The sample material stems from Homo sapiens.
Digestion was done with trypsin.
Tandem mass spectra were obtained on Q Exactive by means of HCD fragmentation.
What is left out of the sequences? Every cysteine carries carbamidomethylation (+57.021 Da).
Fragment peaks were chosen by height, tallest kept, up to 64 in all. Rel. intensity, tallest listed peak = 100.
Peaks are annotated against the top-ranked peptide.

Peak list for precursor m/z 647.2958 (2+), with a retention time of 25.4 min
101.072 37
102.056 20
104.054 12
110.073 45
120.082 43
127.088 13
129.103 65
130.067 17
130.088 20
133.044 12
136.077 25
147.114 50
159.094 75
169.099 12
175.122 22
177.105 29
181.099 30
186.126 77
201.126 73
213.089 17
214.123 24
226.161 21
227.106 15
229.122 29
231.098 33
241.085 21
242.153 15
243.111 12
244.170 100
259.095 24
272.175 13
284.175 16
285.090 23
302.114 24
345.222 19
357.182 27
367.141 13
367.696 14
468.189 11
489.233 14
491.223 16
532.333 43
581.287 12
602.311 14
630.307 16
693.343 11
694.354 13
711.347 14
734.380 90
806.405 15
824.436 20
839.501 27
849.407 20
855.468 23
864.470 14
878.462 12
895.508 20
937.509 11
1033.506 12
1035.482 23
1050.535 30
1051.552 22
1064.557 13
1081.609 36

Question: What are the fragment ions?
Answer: 147.11: y1, 244.17: y2, 734.38: y6, 367.70: y6++, 849.41: y7, 1035.48: y8, 259.10: b2, 129.10: y1-H2O, 130.09: y1-NH3, 241.09: b2-H2O, 102.06: a1, 231.10: a2, 136.08: imm Y, 159.09: imm W

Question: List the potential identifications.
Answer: EEWDPEYTPK
Reliability: 0.99